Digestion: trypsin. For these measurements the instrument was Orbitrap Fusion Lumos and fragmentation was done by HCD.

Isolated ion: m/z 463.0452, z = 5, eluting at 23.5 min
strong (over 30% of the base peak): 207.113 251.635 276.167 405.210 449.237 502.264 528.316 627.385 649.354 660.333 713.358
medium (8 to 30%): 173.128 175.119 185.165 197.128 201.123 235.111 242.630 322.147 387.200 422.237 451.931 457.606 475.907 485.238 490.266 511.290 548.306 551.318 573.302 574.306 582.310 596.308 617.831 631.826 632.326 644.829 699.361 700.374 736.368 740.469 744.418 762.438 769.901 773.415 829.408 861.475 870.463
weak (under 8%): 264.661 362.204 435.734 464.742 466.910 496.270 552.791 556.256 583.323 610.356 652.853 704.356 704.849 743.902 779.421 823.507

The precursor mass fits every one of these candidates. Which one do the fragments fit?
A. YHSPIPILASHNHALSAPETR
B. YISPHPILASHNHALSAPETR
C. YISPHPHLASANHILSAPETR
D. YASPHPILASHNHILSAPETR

Candidate D. Count the b and y ions that match: 9 for A, 9 for B, 12 for C and 14 for D.

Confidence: near certain
Ion assignments:
mz,ion
175.12,y1
276.17,y2
405.21,y3
502.26,y4
251.64,y4 2+
573.30,y5
660.33,y6
773.42,y7
235.11,b2
556.26,b5
644.83,b12 2+
713.36,b13 2+
475.91,b13 3+
769.90,b14 2+
387.20,y3-H2O
485.24,y4-NH3
242.63,y4-H2O 2+
861.48,b8-H2O
704.36,b13-H2O 2+
704.85,b13-NH3 2+
207.11,a2
173.13,int(LS-CO)
201.12,int(LS)
Apparently also in the isolation window: KSIAQVLTVSSQK/3 at m/z 463.61, with y3 362.20, y4 449.24, b5 528.32, y5 548.31, b6 627.39, y6 649.35, b7 740.47, y7 762.44